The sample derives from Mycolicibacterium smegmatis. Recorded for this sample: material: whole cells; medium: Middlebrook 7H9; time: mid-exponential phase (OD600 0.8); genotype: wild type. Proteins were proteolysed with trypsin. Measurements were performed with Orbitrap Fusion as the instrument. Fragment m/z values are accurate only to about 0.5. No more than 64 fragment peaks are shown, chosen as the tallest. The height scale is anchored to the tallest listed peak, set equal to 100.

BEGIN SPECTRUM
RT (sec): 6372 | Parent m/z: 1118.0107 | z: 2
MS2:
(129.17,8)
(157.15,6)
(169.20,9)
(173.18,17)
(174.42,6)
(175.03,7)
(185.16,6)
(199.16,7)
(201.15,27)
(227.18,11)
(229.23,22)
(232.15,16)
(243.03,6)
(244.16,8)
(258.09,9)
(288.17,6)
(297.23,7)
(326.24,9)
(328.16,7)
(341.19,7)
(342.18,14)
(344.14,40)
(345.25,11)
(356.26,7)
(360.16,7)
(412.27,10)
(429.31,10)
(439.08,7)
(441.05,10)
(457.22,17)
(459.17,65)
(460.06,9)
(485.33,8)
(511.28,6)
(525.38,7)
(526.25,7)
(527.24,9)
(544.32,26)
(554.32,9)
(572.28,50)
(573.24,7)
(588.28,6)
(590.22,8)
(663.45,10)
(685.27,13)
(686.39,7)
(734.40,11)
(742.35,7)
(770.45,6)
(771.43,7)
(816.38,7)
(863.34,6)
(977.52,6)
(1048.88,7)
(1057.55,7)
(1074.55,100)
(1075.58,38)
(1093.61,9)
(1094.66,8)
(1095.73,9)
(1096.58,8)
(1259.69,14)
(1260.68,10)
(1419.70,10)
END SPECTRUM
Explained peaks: 157.15 is y1-H2O, 175.03 is y1, 201.15 is a2, 229.23 is b2, 232.15 is y2, 326.24 is b3-H2O, 328.16 is y3-NH3, 344.14 is b3, 345.25 is y3, 441.05 is b4-H2O, 459.17 is b4, 460.06 is b4 13C, 544.32 is a5, 554.32 is b5-H2O, 572.28 is b5, 573.24 is b5 13C, 588.28 is y5-H2O, 663.45 is y6, 685.27 is b6, 686.39 is b6 13C, 734.40 is y7, 816.38 is b7, 863.34 is y8, 977.52 is y10, 1057.55 is y11-NH3, 1074.55 is y11, 1075.58 is y11 13C, 1259.69 is y13, 1260.68 is y13 13C, 1419.70 is y15
Potential peptides:
- DIDDLIMGCGQPGGEAGFNIGR [98%]
Intensity explained: 67%; Bonds covered: 15 of 21; From protein: Beta-ketoadipyl CoA thiolase (MSMEG_5273, A0R2Y1); Location: 49-70; Protein's organism: Mycolicibacterium smegmatis; Order not fixed by the main ion series: D1-I2, G8-C9, G10-Q11, G17-N19